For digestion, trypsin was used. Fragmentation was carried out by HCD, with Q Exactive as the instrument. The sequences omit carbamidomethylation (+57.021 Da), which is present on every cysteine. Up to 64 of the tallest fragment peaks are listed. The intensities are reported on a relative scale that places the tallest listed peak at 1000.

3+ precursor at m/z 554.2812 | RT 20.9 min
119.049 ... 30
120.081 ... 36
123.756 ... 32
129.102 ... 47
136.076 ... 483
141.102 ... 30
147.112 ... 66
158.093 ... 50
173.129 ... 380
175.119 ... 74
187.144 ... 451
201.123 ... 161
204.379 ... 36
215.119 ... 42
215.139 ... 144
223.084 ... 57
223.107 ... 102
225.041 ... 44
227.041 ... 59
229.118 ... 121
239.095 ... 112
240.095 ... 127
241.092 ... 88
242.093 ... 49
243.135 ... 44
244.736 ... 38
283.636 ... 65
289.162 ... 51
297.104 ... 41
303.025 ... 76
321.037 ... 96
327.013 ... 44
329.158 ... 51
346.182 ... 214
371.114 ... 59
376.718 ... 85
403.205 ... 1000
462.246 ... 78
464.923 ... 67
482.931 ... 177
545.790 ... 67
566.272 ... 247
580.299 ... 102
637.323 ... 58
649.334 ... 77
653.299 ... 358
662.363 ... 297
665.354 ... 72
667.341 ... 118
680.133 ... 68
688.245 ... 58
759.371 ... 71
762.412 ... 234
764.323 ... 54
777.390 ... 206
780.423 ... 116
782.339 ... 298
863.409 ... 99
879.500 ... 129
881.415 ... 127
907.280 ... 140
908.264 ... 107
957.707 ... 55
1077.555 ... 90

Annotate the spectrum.
136.076	imm Y
158.093	y1-NH3
173.129	int SI-CO
175.119	y1
187.144	a2
201.123	int SI
215.139	b2
229.118	int ID
283.636	y6²⁺
289.162	y3
329.158	y4-NH3
346.182	y4
403.205	y5
566.272	y6
649.334	b6-H2O
653.299	y7
667.341	b6
762.412	b7-H2O
764.323	y8-H2O
780.423	b7
782.339	y8
863.409	y9-H2O
879.500	b8
881.415	y9
1077.555	b10-H2O

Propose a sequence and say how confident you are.
TLIDHSIVESYGGGGR
Estimated confidence: 0.99

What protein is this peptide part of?
Beta-fructofuranosidase, insoluble isoenzyme CWINV3 (CWINV3, Q67XZ3, Arabidopsis thaliana), residues 514 to 529; it is shared, with other genes numbering 4.

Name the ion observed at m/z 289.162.
Ion: y3. m/z: 289.162. Corresponds to the last 3 residues (GGR), charge 1+.

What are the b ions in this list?
b2, b6, b7 and b8.

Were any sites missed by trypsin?
No site was missed.